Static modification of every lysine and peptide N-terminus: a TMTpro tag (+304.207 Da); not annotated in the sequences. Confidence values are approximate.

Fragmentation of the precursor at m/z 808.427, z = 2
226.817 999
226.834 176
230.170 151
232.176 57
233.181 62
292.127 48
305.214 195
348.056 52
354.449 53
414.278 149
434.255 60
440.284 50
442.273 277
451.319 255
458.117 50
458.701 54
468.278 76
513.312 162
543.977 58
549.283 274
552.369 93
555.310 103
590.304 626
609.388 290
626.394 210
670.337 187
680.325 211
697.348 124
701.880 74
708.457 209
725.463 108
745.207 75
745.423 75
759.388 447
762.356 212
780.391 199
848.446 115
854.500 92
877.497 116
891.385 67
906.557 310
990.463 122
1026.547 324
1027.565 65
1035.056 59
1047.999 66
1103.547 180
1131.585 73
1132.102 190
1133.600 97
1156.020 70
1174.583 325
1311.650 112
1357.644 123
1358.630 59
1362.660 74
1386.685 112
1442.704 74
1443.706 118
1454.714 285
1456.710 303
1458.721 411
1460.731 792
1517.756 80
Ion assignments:
  590.304 y4
  762.356 y6
  990.463 y8
  1103.547 y9
  1174.583 y10
  442.273 b1
  513.312 b2
  626.394 b3
  725.463 b4
  854.500 b5
  1026.547 b7
  414.278 a1
  305.214 cleaved tag
Suggested sequence: HALVEGDWQTR
Match confidence: confident
PTMs: only the fixed ones
Molecular formula: C65[13C]7H111N19[15N]2O21
Matched intensity: 26%
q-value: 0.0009

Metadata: The proteins had been digested by trypsin. Data were collected on Orbitrap Fusion Lumos.